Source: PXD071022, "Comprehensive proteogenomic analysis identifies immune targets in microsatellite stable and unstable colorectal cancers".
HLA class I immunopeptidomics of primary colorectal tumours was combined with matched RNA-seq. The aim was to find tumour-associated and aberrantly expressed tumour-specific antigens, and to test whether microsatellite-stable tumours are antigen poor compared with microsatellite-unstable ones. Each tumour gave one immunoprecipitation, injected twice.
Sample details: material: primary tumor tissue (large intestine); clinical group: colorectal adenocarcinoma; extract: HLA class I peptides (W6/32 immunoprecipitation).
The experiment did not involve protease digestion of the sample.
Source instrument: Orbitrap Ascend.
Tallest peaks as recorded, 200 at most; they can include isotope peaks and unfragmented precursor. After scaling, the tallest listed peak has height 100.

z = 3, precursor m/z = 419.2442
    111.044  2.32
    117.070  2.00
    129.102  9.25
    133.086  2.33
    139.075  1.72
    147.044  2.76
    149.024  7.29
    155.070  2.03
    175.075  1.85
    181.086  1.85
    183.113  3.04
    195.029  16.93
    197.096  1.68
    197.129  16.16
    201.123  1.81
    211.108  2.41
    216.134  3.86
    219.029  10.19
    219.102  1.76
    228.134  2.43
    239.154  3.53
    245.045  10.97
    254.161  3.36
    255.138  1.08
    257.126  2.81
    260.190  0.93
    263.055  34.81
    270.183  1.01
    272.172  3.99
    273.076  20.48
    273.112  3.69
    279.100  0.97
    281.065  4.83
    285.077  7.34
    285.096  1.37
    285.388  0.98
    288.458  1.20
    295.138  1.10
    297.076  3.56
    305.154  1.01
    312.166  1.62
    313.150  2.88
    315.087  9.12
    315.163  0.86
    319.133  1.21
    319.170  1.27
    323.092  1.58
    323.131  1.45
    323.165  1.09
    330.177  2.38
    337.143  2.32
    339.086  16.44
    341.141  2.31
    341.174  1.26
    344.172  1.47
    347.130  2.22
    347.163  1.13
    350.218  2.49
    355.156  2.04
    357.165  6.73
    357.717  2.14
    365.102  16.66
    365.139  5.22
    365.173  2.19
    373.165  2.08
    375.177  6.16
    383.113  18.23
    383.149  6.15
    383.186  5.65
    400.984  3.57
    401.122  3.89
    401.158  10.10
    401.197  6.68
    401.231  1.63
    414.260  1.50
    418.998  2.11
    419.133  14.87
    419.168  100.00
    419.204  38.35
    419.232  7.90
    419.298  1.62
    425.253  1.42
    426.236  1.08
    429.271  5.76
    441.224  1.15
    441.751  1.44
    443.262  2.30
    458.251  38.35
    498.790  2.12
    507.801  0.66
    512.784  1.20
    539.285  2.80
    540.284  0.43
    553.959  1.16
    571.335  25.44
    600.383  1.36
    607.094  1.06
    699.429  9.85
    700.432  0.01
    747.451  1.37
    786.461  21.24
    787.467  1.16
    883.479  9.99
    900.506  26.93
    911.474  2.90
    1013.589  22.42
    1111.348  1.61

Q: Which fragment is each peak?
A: 458.251 = y3 +PRW, 571.335 = y4 +L, 699.429 = y5 +K, 350.218 = y5++, 786.461 = y6 +S, 900.506 = y7 +N, 1013.589 = y8 +L, 344.172 = y2-NH3, 441.224 = y3-NH3, 883.479 = y7-NH3, 441.751 = y7-H2O++, 498.790 = y8-NH3++, 539.285 = b5-H2O, 312.166 = int NSK-H2O, 330.177 = int NSK, 443.262 = int LNSK, 540.284 = b5-H2O iso1, 700.432 = y5 iso1, 787.467 = y6 iso1

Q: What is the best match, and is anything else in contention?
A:
  ELLNSKLPRW | 0.99

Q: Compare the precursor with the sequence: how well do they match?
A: Expected m/z 419.2434; deviation +1.8 ppm.

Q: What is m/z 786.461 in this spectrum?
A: m/z 786.461 represents y6, namely the last 6 residues (SKLPRW), charge 1+.

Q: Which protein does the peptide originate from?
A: BAR/IMD domain-containing adapter protein 2-like 1 (BAIAP2L1, Q9UHR4), residues 216 to 225.

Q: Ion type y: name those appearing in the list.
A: y3, y4, y5, y6, y7 and y8.